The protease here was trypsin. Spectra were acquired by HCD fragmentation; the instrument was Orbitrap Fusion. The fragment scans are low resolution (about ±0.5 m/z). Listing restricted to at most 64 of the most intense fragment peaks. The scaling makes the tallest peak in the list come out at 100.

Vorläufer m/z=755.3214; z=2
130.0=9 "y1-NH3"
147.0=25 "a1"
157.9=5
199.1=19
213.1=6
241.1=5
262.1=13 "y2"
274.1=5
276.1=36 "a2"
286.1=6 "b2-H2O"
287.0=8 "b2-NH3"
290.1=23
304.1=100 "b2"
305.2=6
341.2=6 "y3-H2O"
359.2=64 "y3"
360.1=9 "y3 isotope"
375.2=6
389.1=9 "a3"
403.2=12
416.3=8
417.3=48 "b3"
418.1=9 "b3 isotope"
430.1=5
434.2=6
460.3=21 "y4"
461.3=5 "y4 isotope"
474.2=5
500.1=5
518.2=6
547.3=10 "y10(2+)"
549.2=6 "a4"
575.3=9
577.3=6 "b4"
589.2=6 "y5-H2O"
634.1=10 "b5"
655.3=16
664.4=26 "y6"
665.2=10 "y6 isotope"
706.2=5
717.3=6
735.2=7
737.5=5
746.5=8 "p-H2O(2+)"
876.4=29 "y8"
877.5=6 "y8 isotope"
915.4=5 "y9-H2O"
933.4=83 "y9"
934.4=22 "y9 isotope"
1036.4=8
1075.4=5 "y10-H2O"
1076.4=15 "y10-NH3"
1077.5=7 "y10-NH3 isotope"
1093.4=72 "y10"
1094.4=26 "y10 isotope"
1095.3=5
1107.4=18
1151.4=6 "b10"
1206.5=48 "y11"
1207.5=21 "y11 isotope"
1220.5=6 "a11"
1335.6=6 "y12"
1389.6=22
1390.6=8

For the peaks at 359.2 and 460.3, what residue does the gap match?
The separation is 101.1, consistent with threonine (T) at residue mass 101.0.

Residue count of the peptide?
Peptide length = 13 residues.

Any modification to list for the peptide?
Reportable modification: yes; propionamide on C1 and carbamidomethylation on C4.

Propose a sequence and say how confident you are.
C(pam)EIC(cam)GPDGFTPDK - probable

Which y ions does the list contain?
y2, y3, y4, y6, y8, y9, y10, y11 and y12.

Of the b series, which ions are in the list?
b2, b3, b4, b5 and b10.